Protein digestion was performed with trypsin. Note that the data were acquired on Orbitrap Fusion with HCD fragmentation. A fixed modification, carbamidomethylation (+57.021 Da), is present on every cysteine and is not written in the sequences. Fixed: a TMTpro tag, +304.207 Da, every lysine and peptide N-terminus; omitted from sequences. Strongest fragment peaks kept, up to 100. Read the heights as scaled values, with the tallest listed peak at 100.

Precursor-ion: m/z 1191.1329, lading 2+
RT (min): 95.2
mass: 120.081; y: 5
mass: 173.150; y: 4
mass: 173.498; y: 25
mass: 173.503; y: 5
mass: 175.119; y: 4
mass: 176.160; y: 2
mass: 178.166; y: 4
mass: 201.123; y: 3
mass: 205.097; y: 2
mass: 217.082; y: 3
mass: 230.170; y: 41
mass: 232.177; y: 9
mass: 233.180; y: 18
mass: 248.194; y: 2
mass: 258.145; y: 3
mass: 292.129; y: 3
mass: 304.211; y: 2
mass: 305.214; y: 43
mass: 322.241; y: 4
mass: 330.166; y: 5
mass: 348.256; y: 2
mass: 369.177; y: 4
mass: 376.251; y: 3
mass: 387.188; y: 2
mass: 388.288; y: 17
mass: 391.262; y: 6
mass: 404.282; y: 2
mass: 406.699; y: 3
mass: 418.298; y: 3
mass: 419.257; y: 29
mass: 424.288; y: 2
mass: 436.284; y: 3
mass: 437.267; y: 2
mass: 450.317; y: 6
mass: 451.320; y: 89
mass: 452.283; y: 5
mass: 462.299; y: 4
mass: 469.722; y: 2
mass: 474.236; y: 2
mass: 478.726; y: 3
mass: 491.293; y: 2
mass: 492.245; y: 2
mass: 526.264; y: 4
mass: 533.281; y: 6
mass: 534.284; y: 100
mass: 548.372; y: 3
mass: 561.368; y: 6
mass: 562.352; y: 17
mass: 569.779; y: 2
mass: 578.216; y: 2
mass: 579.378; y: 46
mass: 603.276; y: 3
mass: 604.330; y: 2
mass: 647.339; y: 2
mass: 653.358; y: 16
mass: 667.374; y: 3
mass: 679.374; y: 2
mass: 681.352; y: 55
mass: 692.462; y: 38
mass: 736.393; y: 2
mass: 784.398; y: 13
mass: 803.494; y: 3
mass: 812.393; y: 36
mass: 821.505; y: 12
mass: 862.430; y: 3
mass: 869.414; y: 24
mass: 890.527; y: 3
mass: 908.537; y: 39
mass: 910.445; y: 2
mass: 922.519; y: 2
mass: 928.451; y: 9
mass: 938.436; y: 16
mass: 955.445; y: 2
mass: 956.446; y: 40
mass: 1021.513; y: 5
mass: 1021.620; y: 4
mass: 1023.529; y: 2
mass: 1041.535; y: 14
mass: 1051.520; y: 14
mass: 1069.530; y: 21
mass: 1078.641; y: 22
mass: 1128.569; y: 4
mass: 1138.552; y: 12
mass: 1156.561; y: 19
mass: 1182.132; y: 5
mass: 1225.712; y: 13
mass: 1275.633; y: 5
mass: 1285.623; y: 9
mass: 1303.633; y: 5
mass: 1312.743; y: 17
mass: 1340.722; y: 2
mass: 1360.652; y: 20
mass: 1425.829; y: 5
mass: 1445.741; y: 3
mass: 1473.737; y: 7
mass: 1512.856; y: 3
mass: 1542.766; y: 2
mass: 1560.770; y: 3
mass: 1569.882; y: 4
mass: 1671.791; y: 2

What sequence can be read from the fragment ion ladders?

A neutral mass of 2380.251 Da follows from the precursor at m/z 1191.1329 with charge 2+.

The y ions, taken from the C-terminus, build up from water plus a proton (19.018):
y1 451.320: +432.302 = K(+304.21)
y2 579.378: +128.058 = Q
y3 692.462: +113.084 = L/I
y4 821.505: +129.043 = E
y5 908.537: +87.032 = S
y6 1021.620: +113.083 = L/I
y7 1078.641: +57.021 = G
y8 1225.712: +147.071 = F
y9 1312.743: +87.031 = S
y10 1425.829: +113.086 = L/I
y11 1512.856: +87.027 = S
y12 1569.882: +57.026 = G
What is left from the last y ion to MH+: 811.38 = a gap of unknown composition

Here is the b series, read from the N-terminus and starting from a proton (1.007):
b1 419.257: +418.250 = N with the terminal +304.21
b2 534.284: +115.027 = D
b3 681.352: +147.068 = F
b4 812.393: +131.041 = M
b5 869.414: +57.021 = G
b6 956.446: +87.032 = S
b7 1069.530: +113.084 = L/I
b8 1156.561: +87.031 = S
b9 1303.633: +147.072 = F
b10 1360.652: +57.019 = G
b11 1473.737: +113.085 = L/I
b12 1560.770: +87.033 = S

Peptide: NDFMGSLSFGISELQK | calculated mass: 2380.259 Da. The steps do not tell L from I, so the letters chosen there are not shown by the ladders.

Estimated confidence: confident
Peaks accounted for:
534.284  b2
451.320  y1
681.352  b3
579.378  y2
305.214  tag ion
956.446  b6
908.537  y5
692.462  y3
812.393  b4
419.257  b1
869.414  b5
1078.641  y7
1069.530  b7
1360.652  b10
1156.561  b8
1312.743  y9
562.352  y2-NH3
938.436  b6-H2O
653.358  a3
1041.535  a7
1051.520  b7-H2O
1225.712  y8
784.398  a4
821.505  y4
1138.552  b8-H2O
1285.623  b9-H2O
928.451  a6
1473.737  b11
561.368  y2-H2O
391.262  a1
1425.829  y10
1182.132  parent-H2O²⁺
120.081  immonium F
1275.633  a9
330.166  internal ISE
1303.633  b9
1021.620  y6
1569.882  y12
1128.569  a8
217.082  internal SE
890.527  y5-H2O
1512.856  y11
803.494  y4-H2O
292.129  internal SFG
258.145  internal GSL
1445.741  a11
1560.770  b12
201.123  internal SL
387.188  internal GISE
1671.791  b13-H2O
1542.766  b12-H2O
205.097  internal FG